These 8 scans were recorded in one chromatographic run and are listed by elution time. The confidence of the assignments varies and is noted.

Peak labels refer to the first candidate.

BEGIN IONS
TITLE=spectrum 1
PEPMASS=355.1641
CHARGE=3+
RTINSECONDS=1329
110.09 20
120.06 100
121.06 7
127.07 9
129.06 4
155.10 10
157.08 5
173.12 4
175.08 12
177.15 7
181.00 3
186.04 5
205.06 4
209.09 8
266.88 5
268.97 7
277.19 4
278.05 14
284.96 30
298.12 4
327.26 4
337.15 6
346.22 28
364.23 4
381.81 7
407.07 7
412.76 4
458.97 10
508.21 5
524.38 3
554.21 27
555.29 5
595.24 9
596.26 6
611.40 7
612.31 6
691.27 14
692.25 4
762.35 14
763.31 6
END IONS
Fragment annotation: 120.06 -> imm. F, 346.22 -> y5++, 554.21 -> y4, 110.09 -> imm. H, 278.05 -> y2, 762.35 -> y6, 691.27 -> y5, 175.08 -> y1, 458.97 -> y8++, 177.15 -> a2, 407.07 -> y3, 381.81 -> y6++, 337.15 -> y5-H2O++, 763.31 -> y6 isotope, 157.08 -> y1-H2O, 555.29 -> y4 isotope, 692.25 -> y5 isotope, 205.06 -> b2
Leading candidate: FGPAHFECR
Certainty: very strong
Organism: Homo sapiens; Order not shown by the fragments: none

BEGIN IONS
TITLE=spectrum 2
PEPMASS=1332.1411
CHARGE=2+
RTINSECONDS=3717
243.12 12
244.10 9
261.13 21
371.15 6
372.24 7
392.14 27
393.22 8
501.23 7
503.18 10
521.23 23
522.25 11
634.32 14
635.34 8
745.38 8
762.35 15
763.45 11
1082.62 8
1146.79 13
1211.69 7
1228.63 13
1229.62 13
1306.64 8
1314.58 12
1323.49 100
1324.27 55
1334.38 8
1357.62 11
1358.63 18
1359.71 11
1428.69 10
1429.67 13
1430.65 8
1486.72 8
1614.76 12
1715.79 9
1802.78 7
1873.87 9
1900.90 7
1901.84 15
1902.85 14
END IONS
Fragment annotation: -
Leading candidate: unknown

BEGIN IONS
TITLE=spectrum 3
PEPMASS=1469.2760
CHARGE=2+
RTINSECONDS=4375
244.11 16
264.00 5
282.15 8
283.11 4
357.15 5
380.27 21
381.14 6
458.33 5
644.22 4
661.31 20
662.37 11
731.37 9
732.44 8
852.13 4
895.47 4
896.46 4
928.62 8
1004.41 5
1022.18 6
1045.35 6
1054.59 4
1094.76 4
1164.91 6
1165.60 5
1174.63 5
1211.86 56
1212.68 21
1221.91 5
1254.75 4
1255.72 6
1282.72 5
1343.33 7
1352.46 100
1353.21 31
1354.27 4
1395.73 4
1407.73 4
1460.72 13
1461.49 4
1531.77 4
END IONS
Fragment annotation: 1352.46 -> y26++, 1211.86 -> y23++, 244.11 -> y2, 731.37 -> y6, 1343.33 -> y26-H2O++, 1022.18 -> y19++, 357.15 -> y3, 458.33 -> y4, 1531.77 -> y14, 644.22 -> y5, 1395.73 -> y27++, 1054.59 -> b21++, 895.47 -> b9
Leading candidate: FSPPSPPGKPVVTDITEN[Deamidated]AATVSWTLPK
Certainty: weak

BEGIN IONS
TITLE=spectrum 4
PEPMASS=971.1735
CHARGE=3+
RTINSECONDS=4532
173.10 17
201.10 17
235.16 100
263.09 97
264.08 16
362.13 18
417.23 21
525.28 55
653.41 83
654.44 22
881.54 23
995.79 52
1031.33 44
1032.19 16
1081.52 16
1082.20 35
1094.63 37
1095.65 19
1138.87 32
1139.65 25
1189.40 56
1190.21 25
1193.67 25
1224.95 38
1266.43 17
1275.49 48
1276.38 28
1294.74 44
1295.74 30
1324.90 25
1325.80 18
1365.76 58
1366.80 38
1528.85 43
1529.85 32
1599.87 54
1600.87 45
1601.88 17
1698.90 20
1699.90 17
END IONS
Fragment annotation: 235.16 -> a2, 263.09 -> b2, 653.41 -> y6, 1365.76 -> y13, 1189.40 -> y23++, 525.28 -> y5, 1599.87 -> y15, 995.79 -> y19++, 1275.49 -> y25++, 1600.87 -> y15 isotope, 1294.74 -> y12, 1031.33 -> y20++, 1528.85 -> y14, 1224.95 -> y24++, 1366.80 -> y13 isotope, 1094.63 -> y10, 1529.85 -> y14 isotope, 1138.87 -> y22++, 1295.74 -> y12 isotope, 1193.67 -> y11, 1324.90 -> y26++, 881.54 -> y8, 654.44 -> y6 isotope, 1698.90 -> y16, 1095.65 -> y10 isotope, 362.13 -> b3, 1699.90 -> y16 isotope, 1081.52 -> y21++
Leading candidate: YVVTATN[Deamidated]TAGSFVAYATVNVLDKPGPVR
Certainty: moderate

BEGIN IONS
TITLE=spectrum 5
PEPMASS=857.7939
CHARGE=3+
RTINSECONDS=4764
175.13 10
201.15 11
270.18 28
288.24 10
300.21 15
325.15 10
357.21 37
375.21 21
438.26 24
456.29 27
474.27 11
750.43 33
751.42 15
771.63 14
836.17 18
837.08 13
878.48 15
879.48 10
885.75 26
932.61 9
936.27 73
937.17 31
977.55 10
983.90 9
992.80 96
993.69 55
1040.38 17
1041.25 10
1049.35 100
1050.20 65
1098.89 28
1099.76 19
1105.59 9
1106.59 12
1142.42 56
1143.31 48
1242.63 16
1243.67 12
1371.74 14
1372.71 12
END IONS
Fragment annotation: 1049.35 -> y18++, 992.80 -> y17++, 936.27 -> y16++, 1142.42 -> y20++, 357.21 -> b4-H2O or y3-H2O, 750.43 -> y6, 1098.89 -> b20++ or y19++, 270.18 -> b3-H2O, 456.29 -> b5-H2O, 885.75 -> y15++, 375.21 -> y3 or b4, 1242.63 -> y22++, 878.48 -> y7, 751.42 -> y6 isotope, 1106.59 -> y9, 474.27 -> b5, 288.24 -> b3, 977.55 -> y8, 175.13 -> b2, 879.48 -> y7 isotope
Leading candidate: SSISVILTVEAVEHQ[Deamidated]VKPMFVEK
Certainty: moderate

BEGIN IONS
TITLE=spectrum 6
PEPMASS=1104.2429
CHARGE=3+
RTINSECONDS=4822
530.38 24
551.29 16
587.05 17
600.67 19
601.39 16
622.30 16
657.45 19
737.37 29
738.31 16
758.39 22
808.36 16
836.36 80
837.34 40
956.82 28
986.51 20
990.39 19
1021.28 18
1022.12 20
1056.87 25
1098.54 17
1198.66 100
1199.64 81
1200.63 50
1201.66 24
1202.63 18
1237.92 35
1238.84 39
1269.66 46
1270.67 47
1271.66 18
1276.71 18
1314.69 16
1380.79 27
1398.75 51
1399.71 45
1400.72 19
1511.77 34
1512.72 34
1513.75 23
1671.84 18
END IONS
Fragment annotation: -
Leading candidate: no peptide assigned

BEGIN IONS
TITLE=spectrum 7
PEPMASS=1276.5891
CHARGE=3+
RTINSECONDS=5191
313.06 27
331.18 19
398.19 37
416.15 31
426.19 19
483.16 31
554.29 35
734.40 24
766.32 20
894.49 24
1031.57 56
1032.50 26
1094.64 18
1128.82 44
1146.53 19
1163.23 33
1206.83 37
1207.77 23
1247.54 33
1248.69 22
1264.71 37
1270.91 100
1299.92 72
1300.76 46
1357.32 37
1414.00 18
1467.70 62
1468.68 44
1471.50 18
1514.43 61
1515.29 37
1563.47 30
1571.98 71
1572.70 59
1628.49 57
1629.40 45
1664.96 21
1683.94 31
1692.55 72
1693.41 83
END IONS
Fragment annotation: 1299.92 -> y21++, 1692.55 -> y29++, 1571.98 -> y26++, 1467.70 -> y12, 1514.43 -> y25++, 1628.49 -> y27++, 1031.57 -> y8, 1128.82 -> y29+++, 1468.68 -> y12 isotope, 1357.32 -> y22++, 1206.83 -> y20++, 554.29 -> b7-H2O, 1247.54 -> y10, 1163.23 -> y19++, 483.16 -> b6-H2O, 313.06 -> b4-H2O, 1032.50 -> y8 isotope, 894.49 -> y7, 734.40 -> y12++, 1248.69 -> y10 isotope, 766.32 -> y6, 426.19 -> b5-H2O, 331.18 -> b4, 1146.53 -> y9, 1414.00 -> y23++, 1094.64 -> y18++
Leading candidate: EGSGIGAIDSNLDWSHNFTNMLGYTDHQFTELTR via the M+1 peak
Certainty: moderate
Competing matches: EGSGIGAIDSN[Deamidated]LDWSHNFTNMLGYTDHQFTELTR (very weak); EGSGIGAIDSNLDWSHN[Deamidated]FTNMLGYTDHQFTELTR (very weak)
Organism: Homo sapiens

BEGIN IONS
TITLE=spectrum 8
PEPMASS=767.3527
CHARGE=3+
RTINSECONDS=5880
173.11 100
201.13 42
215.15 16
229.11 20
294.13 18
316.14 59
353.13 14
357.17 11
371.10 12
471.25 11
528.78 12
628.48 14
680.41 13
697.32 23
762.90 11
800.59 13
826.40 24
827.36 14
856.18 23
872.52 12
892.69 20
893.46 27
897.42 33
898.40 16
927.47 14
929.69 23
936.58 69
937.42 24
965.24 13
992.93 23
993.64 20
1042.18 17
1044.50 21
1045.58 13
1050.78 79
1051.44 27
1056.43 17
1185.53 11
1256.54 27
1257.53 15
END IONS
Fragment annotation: 173.11 -> a2, 1050.78 -> y18++, 936.58 -> y16++, 316.14 -> b3, 201.13 -> b2, 897.42 -> y7, 1256.54 -> b12, 826.40 -> y6, 697.32 -> y5, 992.93 -> y17++, 1044.50 -> y8, 892.69 -> y15++, 294.13 -> y2, 1056.43 -> b10, 898.40 -> y7 isotope, 215.15 -> b4++, 1257.53 -> b12 isotope, 827.36 -> y6 isotope, 927.47 -> y16-H2O++, 680.41 -> y5-NH3, 800.59 -> y13++, 1045.58 -> y8 isotope, 528.78 -> b10++, 1185.53 -> b11
Leading candidate: SLDLSGQAFDEAFAEFQQFK + a sodium ion in place of a proton (+21.982 Da) (site open)
Certainty: strong
Organism: Homo sapiens

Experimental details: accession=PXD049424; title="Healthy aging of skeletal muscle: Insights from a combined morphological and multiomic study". organism=Homo sapiens. Cryosections lysed in SDS buffer with sonication, reduced (TCEP), alkylated (IAA), S-Trap trypsin digestion; nano-LC C18 120 min gradient, DIA acquisition on Orbitrap with iRT standards; MaxQuant library-based LFQ. Conditions of this sample: material: skeletal muscle biopsy; clinical group: healthy (no neuromuscular disorder); extract: whole tissue protein lysate, tryptic digest. Protease for the digest: trypsin. Tandem mass spectra were obtained on Orbitrap Fusion Lumos by means of HCD fragmentation. Fragments were measured at unit resolution, so match them within 0.5 m/z.